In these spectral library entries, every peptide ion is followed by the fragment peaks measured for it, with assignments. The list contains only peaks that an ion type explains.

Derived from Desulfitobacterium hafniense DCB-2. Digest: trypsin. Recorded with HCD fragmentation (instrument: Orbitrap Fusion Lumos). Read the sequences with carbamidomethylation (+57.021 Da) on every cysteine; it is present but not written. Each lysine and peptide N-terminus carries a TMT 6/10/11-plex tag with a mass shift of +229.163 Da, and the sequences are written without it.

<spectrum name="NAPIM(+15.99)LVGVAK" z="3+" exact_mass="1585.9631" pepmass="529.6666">
<ions>
  <pt mz="230.172" intensity="73" ion="tag ion"/>
  <pt mz="344.216" intensity="13" ion="b1"/>
  <pt mz="376.279" intensity="53" ion="y1"/>
  <pt mz="415.254" intensity="71" ion="b2"/>
  <pt mz="447.317" intensity="61" ion="y2"/>
  <pt mz="512.308" intensity="10" ion="b3"/>
  <pt mz="546.386" intensity="18" ion="y3"/>
  <pt mz="597.398" intensity="11" ion="a4"/>
  <pt mz="603.408" intensity="93" ion="y4"/>
  <pt mz="625.393" intensity="100" ion="b4"/>
  <pt mz="702.478" intensity="14" ion="y5"/>
  <pt mz="708.429" intensity="14" ion="b5-CH4SO"/>
  <pt mz="772.429" intensity="62" ion="b5"/>
  <pt mz="815.562" intensity="7" ion="y6"/>
  <pt mz="885.513" intensity="16" ion="b6"/>
</ions>
</spectrum>
Conf.: 0.99

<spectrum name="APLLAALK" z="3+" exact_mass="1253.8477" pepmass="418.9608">
<ions>
  <pt mz="115.088" intensity="3" ion="internal-AA-CO"/>
  <pt mz="143.083" intensity="2" ion="internal-AA"/>
  <pt mz="157.135" intensity="8" ion="internal-LA-CO"/>
  <pt mz="183.151" intensity="2" ion="internal-PL-CO"/>
  <pt mz="185.130" intensity="3" ion="internal-LA"/>
  <pt mz="211.146" intensity="3" ion="internal-PL"/>
  <pt mz="230.173" intensity="25" ion="tag ion"/>
  <pt mz="245.186" intensity="1" ion="y2^2"/>
  <pt mz="273.215" intensity="10" ion="a1"/>
  <pt mz="301.211" intensity="49" ion="b1"/>
  <pt mz="324.232" intensity="1" ion="internal-PLL"/>
  <pt mz="359.253" intensity="2" ion="y1-NH3"/>
  <pt mz="376.280" intensity="72" ion="y1"/>
  <pt mz="398.265" intensity="17" ion="b2"/>
  <pt mz="483.355" intensity="28" ion="a3"/>
  <pt mz="489.365" intensity="44" ion="y2"/>
  <pt mz="511.350" intensity="100" ion="b3"/>
  <pt mz="560.403" intensity="28" ion="y3"/>
  <pt mz="596.440" intensity="12" ion="a4"/>
  <pt mz="624.435" intensity="53" ion="b4"/>
  <pt mz="631.441" intensity="17" ion="y4"/>
  <pt mz="667.478" intensity="3" ion="a5"/>
  <pt mz="695.473" intensity="18" ion="b5"/>
  <pt mz="766.510" intensity="4" ion="b6"/>
</ions>
</spectrum>
Conf.: 0.99